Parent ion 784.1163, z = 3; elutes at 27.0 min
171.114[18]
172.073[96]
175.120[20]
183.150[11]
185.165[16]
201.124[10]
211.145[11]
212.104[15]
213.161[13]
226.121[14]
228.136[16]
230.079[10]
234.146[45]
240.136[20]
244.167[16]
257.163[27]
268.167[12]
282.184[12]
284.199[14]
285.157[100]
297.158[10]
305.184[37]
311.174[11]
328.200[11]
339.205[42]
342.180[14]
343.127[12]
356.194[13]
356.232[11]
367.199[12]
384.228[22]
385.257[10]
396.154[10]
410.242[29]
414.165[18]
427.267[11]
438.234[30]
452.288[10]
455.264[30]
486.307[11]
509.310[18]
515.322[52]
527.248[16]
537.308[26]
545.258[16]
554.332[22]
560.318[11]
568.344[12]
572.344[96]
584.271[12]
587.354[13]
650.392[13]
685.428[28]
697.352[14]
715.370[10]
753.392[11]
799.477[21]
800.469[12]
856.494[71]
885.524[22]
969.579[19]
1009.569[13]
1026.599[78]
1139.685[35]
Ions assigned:
y2: 234.146
y3: 305.184
y5: 515.322
y6: 572.344
y7: 685.428
y8: 799.477
y9: 856.494
y10: 969.579
y11: 1026.599
y12: 1139.685
b2: 172.073
b3: 285.157
b4: 384.228
b5: 455.264
b6: 554.332
y4-NH3²⁺: 201.124
y11-NH3: 1009.569
b4-NH3: 367.199
b5-NH3: 438.234
b6-NH3: 537.308
b7-NH3: 650.392
a3: 257.163
a4: 356.232
a5: 427.267
int VA: 171.114
int PL-CO: 183.150
int LV-CO: 185.165
int PL: 211.145
int LV: 213.161
int NL: 228.136
int LGP: 268.167
int PLA: 282.184
int LVA: 284.199
int GPLA: 339.205
int GLGN: 342.180
Peptide: GNLVAVISDGTAILGLGNLGPLASK (firm)
Modified residues: none
Formula: C104H180N28O33
Theoretical neutral mass: 2349.3268 Da
Mass error: +0.1 ppm
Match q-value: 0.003
Order not shown by the fragments: G1-N2, I7-I13, P21-L22, S24-K25

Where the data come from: The peptides result from digestion with trypsin. Note that the data were acquired on Q Exactive with HCD fragmentation.